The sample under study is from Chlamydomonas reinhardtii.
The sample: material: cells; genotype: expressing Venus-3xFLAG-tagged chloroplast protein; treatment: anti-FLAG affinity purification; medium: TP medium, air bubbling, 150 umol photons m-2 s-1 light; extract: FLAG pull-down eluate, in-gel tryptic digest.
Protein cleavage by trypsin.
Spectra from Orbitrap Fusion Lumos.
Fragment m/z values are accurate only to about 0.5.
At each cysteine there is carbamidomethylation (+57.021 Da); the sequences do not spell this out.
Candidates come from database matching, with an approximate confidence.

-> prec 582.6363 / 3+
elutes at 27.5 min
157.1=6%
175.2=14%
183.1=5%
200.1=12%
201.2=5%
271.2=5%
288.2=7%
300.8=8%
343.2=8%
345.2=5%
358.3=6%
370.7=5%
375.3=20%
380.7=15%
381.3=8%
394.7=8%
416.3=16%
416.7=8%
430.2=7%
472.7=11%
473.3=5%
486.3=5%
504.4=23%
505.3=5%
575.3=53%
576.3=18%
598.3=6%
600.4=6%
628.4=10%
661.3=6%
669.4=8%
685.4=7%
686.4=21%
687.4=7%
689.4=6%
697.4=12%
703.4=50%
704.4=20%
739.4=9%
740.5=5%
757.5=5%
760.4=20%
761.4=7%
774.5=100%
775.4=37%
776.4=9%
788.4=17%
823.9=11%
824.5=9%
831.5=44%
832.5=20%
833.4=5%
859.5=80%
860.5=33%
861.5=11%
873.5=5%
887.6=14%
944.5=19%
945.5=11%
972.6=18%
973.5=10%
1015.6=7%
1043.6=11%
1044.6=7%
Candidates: {"VSDRGLCAIAQAESLR": "99%"}
Source protein: 40S ribosomal protein S3 (CHLRE_02g102250v5, A0A2K3E2C7) | Taxon: Chlamydomonas reinhardtii | Precursor neutral mass: 1744.887 Da
Assignments:
* 157.1 = y1-H2O
* 175.2 = y1
* 271.2 = y2-NH3
* 358.3 = y3-NH3
* 375.3 = y3
* 394.7 = b7 2+
* 486.3 = y4-H2O
* 504.4 = y4
* 505.3 = y4 iso1
* 575.3 = y5
* 576.3 = y5 iso1
* 628.4 = b6
* 685.4 = y6-H2O
* 686.4 = b13 2+ or y6-NH3
* 703.4 = y6
* 704.4 = y6 iso1
* 757.5 = y7-NH3
* 760.4 = a7
* 774.5 = y7
* 775.4 = y7 iso1
* 788.4 = b7
* 823.9 = y15 2+
* 859.5 = b8
* 860.5 = b8 iso1
* 887.6 = y8
* 972.6 = b9
* 973.5 = b9 iso1
* 1043.6 = b10
* 1044.6 = b10 iso1